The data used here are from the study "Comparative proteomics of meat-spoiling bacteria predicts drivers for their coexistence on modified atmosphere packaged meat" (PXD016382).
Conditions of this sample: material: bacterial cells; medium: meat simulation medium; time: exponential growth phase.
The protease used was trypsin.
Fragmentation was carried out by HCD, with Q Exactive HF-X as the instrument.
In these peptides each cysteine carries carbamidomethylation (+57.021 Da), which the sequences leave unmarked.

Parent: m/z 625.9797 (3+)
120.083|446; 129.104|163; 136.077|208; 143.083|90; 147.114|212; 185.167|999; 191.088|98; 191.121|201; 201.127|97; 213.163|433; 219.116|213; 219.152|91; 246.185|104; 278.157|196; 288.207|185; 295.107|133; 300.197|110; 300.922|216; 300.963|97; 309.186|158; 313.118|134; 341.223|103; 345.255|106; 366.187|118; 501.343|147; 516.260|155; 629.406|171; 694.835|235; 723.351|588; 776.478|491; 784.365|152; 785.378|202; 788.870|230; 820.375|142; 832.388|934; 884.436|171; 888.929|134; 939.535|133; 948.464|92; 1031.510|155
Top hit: VLSMGPEDVKHFEEMK (confident)
Chemical formula: C82H130N20O26S2
Backbone bonds with an ion: 9 of 15
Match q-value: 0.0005
Neutral mass: 1874.917 Da
Order not shown by the fragments: P6-V9, H11-E14
What each peak is:
a2 185.167
y14^2 832.388
y12^2 723.351
F immonium 120.083
b2 213.163
y11^2 694.835
y13^2 788.870
y1 147.114
y2 278.157
y1-18 129.104
y6 820.375
y15^2 888.929
b3 300.197
internal LS 201.127
y7 948.464